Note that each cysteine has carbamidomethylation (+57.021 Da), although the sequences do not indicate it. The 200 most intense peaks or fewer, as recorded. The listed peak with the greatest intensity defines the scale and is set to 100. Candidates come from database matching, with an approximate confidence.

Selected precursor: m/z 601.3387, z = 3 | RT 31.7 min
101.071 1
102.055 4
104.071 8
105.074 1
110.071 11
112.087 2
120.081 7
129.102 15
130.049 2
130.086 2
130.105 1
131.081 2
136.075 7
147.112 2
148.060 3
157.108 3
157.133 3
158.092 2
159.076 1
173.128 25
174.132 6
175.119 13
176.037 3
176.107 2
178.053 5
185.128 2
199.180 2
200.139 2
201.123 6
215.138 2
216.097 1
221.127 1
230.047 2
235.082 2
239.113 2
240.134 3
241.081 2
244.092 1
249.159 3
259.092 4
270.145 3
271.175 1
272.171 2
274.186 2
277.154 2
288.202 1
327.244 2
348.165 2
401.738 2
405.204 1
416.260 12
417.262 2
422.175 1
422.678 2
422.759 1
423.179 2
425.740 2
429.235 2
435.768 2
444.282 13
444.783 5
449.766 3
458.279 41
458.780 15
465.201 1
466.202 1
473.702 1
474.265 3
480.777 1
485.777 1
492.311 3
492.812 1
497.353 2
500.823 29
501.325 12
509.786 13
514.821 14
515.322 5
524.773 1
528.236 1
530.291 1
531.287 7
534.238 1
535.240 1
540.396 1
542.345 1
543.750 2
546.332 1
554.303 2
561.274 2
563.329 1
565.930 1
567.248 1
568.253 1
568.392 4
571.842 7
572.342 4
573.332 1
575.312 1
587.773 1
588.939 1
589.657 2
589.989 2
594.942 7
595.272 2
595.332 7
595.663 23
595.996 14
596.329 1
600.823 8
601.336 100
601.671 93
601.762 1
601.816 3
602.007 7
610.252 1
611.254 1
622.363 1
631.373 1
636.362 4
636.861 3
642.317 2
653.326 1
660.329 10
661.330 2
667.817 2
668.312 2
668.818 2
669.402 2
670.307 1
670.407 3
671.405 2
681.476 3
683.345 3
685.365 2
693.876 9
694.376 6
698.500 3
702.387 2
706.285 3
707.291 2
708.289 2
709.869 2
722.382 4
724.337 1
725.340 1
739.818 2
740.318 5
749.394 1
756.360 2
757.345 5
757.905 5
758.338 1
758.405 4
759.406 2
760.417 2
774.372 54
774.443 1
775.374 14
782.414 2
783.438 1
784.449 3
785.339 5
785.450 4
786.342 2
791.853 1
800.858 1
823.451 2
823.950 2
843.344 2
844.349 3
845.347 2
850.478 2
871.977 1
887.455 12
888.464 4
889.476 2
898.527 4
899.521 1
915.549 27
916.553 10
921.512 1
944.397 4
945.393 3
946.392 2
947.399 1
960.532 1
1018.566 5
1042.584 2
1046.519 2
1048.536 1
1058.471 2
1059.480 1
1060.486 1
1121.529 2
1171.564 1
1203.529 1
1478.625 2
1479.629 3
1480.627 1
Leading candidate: RKVLAID[Dehydrated]HLNEDQLR (confidence 90%)
Modified residues: dehydration on D7
Molecular formula: C78H132N26O23
Calculated mass: 1800.9959 Da
Protein match: Troponin T, cardiac muscle (TNNT2, P45379)
Protein positions: 226-240
Protein's organism: Homo sapiens
Neutral mass: 1800.994 Da
Order not shown by the fragments: K2-V3, D7-H8
Annotated peaks: y1 175.119, y2 288.202, y3 416.260, y4 531.287, y5 660.329, y6 774.372, y7 887.455, y9 1121.529, y9++ 561.274, y11++ 653.326, y12++ 709.869, y14++ 823.451, b4 497.353, b5 568.392, b6 681.476, b8 915.549, b8++ 458.279, b9++ 514.821, b10++ 571.842, b11++ 636.362, b12++ 693.876, b13++ 757.905, y1-H2O 157.108, y1-NH3 158.092, y2-NH3 271.175, y5-H2O 642.317, y6-H2O 756.360, y6-NH3 757.345, b8-NH3 898.527, b8-NH3++ 449.766, b10-NH3++ 563.329, b12-NH3++ 685.365, b13-NH3++ 749.394, a5 540.396, precursor-H2O+++ 595.332, precursor-NH3+++ 595.663, precursor+++ 601.336, int(LA-CO) 157.133, int(LA) 185.128, int(NE-CO) 216.097, int(D[Dehydrated]H) 235.082, int(NE) 244.092, int(ID[Dehydrated]H) 348.165, imm. Q 101.071, imm. E 102.055, imm. H 110.071, imm. R-NH3 112.087, y3 isotope 417.262, b8++ isotope 458.780, b9++ isotope 515.322, b10++ isotope 572.342, precursor-NH3+++ isotope 595.996, precursor-NH3+++ 2nd isotope 596.329, precursor+++ isotope 601.671, precursor+++ 2nd isotope 602.007, b11++ isotope 636.861, y5 isotope 661.330, b12++ isotope 694.376, b13++ isotope 758.405, y6 isotope 775.374, y14++ isotope 823.950, y7 isotope 888.464, b8 isotope 916.553

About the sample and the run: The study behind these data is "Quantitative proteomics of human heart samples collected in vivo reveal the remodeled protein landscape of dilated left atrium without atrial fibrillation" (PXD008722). Sampled organism(s): Homo sapiens. Digestion enzyme: trypsin. Fragmentation was carried out by HCD, with Q Exactive as the instrument.